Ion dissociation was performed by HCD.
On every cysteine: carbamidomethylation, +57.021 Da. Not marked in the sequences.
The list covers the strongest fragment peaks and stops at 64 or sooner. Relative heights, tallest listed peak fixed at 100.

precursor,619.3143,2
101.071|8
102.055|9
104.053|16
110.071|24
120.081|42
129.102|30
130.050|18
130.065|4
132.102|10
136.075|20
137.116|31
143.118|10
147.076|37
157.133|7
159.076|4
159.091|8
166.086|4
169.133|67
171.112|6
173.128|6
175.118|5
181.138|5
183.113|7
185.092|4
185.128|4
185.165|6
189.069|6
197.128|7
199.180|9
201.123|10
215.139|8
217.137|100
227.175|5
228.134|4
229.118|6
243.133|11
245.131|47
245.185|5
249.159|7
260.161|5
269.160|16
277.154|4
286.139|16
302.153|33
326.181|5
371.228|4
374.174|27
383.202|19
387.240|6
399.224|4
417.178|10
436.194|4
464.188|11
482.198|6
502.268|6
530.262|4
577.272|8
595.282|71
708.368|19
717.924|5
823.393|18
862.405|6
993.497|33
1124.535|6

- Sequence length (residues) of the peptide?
  It contains 12 residues.

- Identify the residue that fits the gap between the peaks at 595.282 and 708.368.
  A gap of 113.086 fits leucine or isoleucine (L/I), residue mass 113.084.

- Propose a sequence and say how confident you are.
  IMGLDLPDGGHL 99%

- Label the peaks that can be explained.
  imm. M at 104.053, imm. H at 110.071, y1 at 132.102, internal GL-CO at 143.118, internal GL at 171.112, internal MG at 189.069, internal LD-CO at 201.123, a2 at 217.137, internal LD at 229.118, b2 at 245.131, y2 at 269.160, internal GLD at 286.139, b3 at 302.153, y3 at 326.181, y4 at 383.202, internal GLDL at 399.224, internal MGLD at 417.178, internal PDGGH at 464.188, a5 at 502.268, b5 at 530.262, y6-H2O at 577.272, y6 at 595.282, y7 at 708.368, y8 at 823.393, y10 at 993.497, y11 at 1124.535

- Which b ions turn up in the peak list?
  b2, b3 and b5.

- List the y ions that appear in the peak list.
  y1, y2, y3, y4, y6, y7, y8, y10 and y11.